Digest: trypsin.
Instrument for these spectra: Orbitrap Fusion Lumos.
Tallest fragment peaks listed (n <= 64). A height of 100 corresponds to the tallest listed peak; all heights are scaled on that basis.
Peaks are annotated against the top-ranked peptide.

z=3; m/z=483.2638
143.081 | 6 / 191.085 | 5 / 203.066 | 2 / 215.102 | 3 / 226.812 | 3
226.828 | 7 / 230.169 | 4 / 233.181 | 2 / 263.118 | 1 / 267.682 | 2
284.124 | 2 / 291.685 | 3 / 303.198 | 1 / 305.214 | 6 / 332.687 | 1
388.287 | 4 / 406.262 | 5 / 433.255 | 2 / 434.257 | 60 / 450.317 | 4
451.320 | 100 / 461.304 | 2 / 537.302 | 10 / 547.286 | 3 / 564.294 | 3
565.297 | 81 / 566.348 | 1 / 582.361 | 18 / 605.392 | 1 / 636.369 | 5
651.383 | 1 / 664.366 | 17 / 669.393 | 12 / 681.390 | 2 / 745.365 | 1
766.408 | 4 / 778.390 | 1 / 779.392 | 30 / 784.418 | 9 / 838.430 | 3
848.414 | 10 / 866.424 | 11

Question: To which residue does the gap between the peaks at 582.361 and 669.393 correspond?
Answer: The match is serine (S): gap 87.032, residue mass 87.032.

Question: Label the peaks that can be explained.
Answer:
203.066 → internal-DS
215.102 → internal-VD
291.685 → y2 2+
305.214 → intact tag
406.262 → a1
434.257 → b1
451.320 → y1
537.302 → a2
547.286 → b2-H2O
565.297 → b2
582.361 → y2
636.369 → a3
651.383 → y3-H2O
664.366 → b3
669.393 → y3
766.408 → y4-H2O
779.392 → b4
784.418 → y4
838.430 → a5
848.414 → b5-H2O
866.424 → b5

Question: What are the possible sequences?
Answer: (+304.21)-EMVDSMK(+304.21), probability 0.99